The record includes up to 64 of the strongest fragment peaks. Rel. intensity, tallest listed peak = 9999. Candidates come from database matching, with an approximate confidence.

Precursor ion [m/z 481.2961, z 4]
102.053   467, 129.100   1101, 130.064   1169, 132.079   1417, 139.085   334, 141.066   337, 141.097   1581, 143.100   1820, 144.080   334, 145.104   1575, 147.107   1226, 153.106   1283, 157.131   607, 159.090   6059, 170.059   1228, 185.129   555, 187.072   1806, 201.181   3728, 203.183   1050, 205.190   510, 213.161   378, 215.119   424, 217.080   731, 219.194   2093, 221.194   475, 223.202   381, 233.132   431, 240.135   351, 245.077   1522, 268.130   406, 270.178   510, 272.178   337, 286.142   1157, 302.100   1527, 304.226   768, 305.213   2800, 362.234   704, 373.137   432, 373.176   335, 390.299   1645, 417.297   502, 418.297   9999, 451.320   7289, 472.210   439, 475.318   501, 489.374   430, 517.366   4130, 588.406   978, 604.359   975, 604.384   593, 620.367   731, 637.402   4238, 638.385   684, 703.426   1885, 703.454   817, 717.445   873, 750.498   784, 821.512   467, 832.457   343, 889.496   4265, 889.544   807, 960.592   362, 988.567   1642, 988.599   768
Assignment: (itraq8)-IVADEGVLALWK(itraq8), 99%
Elemental formula: C76[13C]14H148N20[15N]2O23
Matched intensity: 61%
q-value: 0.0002
Ion assignments: y_1 = 451.320; y_2 = 637.402; y_4 = 821.512; b_1 = 418.297; b_2 = 517.366; b_3 = 588.406; b_4 = 703.426; b_5 = 832.457; b_6 = 889.496; b_7 = 988.567; y_2-NH3 = 620.367; a_1 = 390.299; a_2 = 489.374; LA internal = 185.129; AD internal = 187.072; VL internal = 213.161; DE-CO internal = 217.080; DE internal = 245.077; VAD internal = 286.142; DEG internal = 302.100; ADEG internal = 373.137; W immonium = 159.090; cleaved tag = 305.213

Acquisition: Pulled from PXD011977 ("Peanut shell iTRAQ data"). organism=Arachis hypogaea. The protein sample was treated with trypsin for digestion. Acquired on TripleTOF 5600.